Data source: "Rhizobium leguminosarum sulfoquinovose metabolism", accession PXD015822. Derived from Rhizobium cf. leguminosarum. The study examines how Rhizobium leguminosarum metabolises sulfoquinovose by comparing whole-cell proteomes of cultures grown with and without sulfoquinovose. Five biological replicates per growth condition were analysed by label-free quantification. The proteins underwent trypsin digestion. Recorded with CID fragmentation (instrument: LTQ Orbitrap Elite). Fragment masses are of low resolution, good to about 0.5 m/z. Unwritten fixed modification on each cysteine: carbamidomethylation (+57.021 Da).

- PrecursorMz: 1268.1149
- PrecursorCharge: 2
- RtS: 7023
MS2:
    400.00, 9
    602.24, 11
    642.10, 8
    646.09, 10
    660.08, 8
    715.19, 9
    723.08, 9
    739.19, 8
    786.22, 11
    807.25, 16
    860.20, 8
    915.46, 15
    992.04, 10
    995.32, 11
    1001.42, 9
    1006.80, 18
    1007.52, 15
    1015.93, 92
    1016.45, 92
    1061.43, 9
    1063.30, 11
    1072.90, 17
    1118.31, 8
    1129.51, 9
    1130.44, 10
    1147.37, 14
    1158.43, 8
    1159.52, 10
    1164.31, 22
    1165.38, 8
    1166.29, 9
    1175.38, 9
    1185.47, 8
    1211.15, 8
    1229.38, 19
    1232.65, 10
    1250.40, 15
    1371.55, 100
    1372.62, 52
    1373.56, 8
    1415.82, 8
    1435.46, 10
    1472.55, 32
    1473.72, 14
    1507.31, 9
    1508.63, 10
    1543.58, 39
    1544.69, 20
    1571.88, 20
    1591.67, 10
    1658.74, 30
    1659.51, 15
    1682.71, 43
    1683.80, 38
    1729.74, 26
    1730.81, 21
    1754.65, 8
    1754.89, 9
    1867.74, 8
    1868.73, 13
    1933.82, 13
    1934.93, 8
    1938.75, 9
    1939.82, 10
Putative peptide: YNNLPGFADATPDMIEAILGEAGR
ID confidence: 0.99
Other candidates: nothing close
Mods: none
Error: +1.6 ppm
Share of listed intensity explained: 51%
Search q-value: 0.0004
Neutral mass: 2534.215 Da
Stretches of unproven order: Y1-N2, P5-F7, P12-D13, M14-I15, I18-R24
Explained peaks:
* 602.24 = y6 or b5
* 642.10 = b6-NH3
* 715.19 = y7
* 786.22 = y8
* 860.20 = b8-NH3
* 915.46 = y9
* 1016.45 = y20++
* 1063.30 = b10
* 1072.90 = y21++
* 1129.51 = y22++
* 1147.37 = b11-NH3
* 1159.52 = y11
* 1164.31 = b11
* 1165.38 = b11 iso1
* 1371.55 = y13
* 1372.62 = y13 iso1
* 1472.55 = y14
* 1473.72 = y14 iso1
* 1543.58 = y15
* 1544.69 = y15 iso1
* 1658.74 = y16
* 1729.74 = y17
* 1730.81 = y17 iso1
* 1933.82 = y19 or b18